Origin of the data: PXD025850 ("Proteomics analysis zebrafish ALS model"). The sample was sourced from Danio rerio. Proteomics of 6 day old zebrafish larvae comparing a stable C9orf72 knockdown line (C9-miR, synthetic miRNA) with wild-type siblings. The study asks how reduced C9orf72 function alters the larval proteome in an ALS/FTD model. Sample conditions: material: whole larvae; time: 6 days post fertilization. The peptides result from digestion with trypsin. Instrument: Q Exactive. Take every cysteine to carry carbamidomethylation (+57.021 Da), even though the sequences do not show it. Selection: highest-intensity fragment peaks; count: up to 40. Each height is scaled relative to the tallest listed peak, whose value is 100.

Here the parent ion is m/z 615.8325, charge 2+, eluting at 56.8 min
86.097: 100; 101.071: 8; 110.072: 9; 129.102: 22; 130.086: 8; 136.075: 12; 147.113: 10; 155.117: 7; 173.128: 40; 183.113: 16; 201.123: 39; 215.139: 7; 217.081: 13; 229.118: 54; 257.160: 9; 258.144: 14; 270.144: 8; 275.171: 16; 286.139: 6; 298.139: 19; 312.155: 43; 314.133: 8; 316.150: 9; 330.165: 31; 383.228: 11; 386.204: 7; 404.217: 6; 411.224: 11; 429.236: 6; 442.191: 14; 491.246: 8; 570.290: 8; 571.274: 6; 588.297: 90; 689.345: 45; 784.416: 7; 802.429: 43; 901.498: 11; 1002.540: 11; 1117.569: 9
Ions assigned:
147.11 y(1)
275.17 y(2)
404.22 y(3)
491.25 y(4)
588.30 y(5)
689.35 y(6)
802.43 y(7)
901.50 y(8)
1002.54 y(9)
1117.57 y(10)
229.12 b(2)
330.17 b(3)
429.24 b(4)
129.10 y(1)-H2O
130.09 y(1)-NH3
257.16 y(2)-H2O
258.14 y(2)-NH3
386.20 y(3)-H2O
570.29 y(5)-H2O
571.27 y(5)-NH3
286.14 y(5)-NH3++
784.42 y(7)-H2O
312.16 b(3)-H2O
411.22 b(4)-H2O
201.12 a(2)
215.14 int. LT
217.08 int. DT
298.14 int. DTV-H2O
314.13 int. PSE
316.15 int. DTV
442.19 int. PSEQ
86.10 L/I immonium
101.07 Q immonium
Top candidate: IDTVLTPSEQK [99%]
Theoretical neutral mass: 1229.6503 Da
Backbone bonds with an ion: 10 of 10
Species: Danio rerio
Measured neutral mass: 1229.650 Da